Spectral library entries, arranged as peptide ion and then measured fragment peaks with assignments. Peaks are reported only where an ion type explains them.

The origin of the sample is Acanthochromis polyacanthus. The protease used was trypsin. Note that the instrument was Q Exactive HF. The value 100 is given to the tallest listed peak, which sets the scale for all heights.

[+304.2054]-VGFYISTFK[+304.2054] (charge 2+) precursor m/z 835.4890
1266.697   21 = y8
1219.666   6 = b8
1062.604   12 = y6
1054.574   7 = b7-H2O
971.550   8 = b6
953.544   9 = b6-H2O
899.553   10 = y5
884.514   25 = b5
786.464   27 = y4
771.430   39 = b4
743.431   11 = a4
699.433   12 = y3
608.367   39 = b3
598.383   22 = y2
580.372   21 = a3
461.299   35 = b2
451.315   77 = y1
404.278   100 = b1
376.286   23 = a1
368.160   7 = internal-GFY
305.210   60 = cleaved tag
136.076   18 = immonium Y
Probability correct: 0.99

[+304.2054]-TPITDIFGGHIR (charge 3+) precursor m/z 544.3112
1015.535   21 = y9
914.491   17 = y8
832.471   38 = b5
799.457   20 = y7
686.374   73 = y6
669.348   6 = y6-NH3
616.394   19 = b3
539.306   69 = y5
522.280   6 = y5-NH3
482.285   9 = y4
427.220   12 = internal-PITD
406.259   100 = b1
399.178   7 = internal-FGGH
312.192   6 = internal-PIT
294.182   10 = internal-PIT-H2O
288.204   11 = y2
252.110   12 = internal-GGH
217.083   11 = internal-TD
215.140   6 = internal-IT
211.145   11 = internal-PI
195.088   5 = internal-GH
183.149   24 = internal-PI-CO
175.119   43 = y1
110.072   38 = immonium H
Probability correct: 0.99

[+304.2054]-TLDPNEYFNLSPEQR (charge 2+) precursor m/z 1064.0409
1721.829   4 = y14
1609.724   5 = y13 13C
1608.725   4 = y13
1511.751   2 = b10
1493.705   59 = y12
1476.684   5 = y12-NH3
1398.702   2 = b9
1153.562   7 = y9
1137.563   3 = b7
1055.516   3 = prec-NH3^2
990.500   6 = y8
974.507   4 = b6
845.461   3 = b5
843.430   5 = y7
826.407   2 = y7-NH3
729.386   4 = y6
634.369   100 = b3
616.351   7 = b3-H2O
616.311   8 = y5
599.277   2 = y5-NH3
529.273   15 = y4
519.342   14 = b2
512.247   8 = y4-NH3
501.332   7 = b2-H2O
491.348   5 = a2
406.258   24 = b1
355.161   3 = internal-PEQ
341.147   3 = internal-PNE
305.211   6 = cleaved tag
303.177   22 = y2
286.151   4 = y2-NH3
212.103   2 = internal-PN
175.119   17 = y1
Probability correct: 0.99

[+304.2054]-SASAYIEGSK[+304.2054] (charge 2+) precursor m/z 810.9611
1229.662   21 = y9
1158.623   23 = y8
1071.601   14 = y7
1026.545   39 = b7
1000.556   19 = y6
897.496   41 = b6
837.496   20 = y5
784.413   74 = b5
756.415   23 = a5
724.413   31 = y4
621.349   65 = b4
603.335   19 = b4-H2O
595.371   54 = y3
593.353   16 = a4
550.316   35 = b3
532.300   18 = b3-H2O
463.279   48 = b2
451.316   100 = y1
445.268   19 = b2-H2O
419.252   16 = y5^2
392.243   71 = b1
305.211   68 = cleaved tag
136.076   33 = immonium Y
Probability correct: 0.90

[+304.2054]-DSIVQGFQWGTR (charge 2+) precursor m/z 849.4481
1278.662   43 = y11
1191.621   14 = y10
1179.630   9 = b8
1078.540   31 = y9
1051.593   7 = b7
979.475   25 = y8
962.446   10 = y8-NH3
904.512   9 = b6
847.490   8 = b5
719.422   21 = b4
620.354   27 = b3
602.344   11 = b3-H2O
592.357   13 = a3
519.264   9 = y4
507.269   34 = b2
502.244   7 = y4-NH3
489.263   10 = b2-H2O
479.278   7 = a2
420.237   100 = b1
333.193   9 = y3
305.210   33 = cleaved tag
175.119   42 = y1
159.092   13 = immonium W
112.087   7 = immonium R-NH3
101.071   7 = immonium Q
Probability correct: 0.99